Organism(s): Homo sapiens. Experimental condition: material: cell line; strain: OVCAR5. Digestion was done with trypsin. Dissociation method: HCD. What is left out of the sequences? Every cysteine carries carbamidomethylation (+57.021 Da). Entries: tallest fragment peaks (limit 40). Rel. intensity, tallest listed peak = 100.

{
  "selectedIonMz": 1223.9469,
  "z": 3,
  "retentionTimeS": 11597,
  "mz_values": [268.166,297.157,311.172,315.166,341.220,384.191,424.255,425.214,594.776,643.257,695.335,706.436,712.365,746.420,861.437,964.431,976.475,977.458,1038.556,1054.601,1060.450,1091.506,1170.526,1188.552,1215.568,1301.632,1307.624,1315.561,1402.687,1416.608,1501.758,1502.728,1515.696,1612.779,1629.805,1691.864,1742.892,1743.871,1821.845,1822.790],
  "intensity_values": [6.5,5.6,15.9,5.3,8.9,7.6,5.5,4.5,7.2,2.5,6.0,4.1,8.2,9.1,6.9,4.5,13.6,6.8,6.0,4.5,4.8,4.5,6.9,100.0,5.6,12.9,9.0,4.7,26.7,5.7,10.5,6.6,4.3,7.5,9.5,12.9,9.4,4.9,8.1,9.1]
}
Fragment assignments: 746.420 y6 | 861.437 y7 | 976.475 y8 | 1091.506 y9 | 1188.552 y10 | 594.776 y10++ | 1301.632 y11 | 1402.687 y12 | 1501.758 y13 | 1629.805 y14 | 1742.892 y15 | 315.166 b3 | 712.365 b7 | 1170.526 y10-H2O | 1612.779 y14-NH3 | 297.157 b3-H2O | 384.191 b4-H2O | 695.335 b7-NH3 | 311.172 int(PNV) | 341.220 int(LNI) | 425.214 int(PNVN)
Candidate sequences:
* INSSPNVNTTASGVEDLNIIQVTIPDDDNERLSK selected as M+1 | toss-up
* INSSPNVNTTASGVEDLN[Deamidated]IIQVTIPDDDNERLSK | long shot
* INSSPNVN[Deamidated]TTASGVEDLNIIQVTIPDDDNERLSK | long shot
Observed mass: 3668.819 Da (M+1 peak)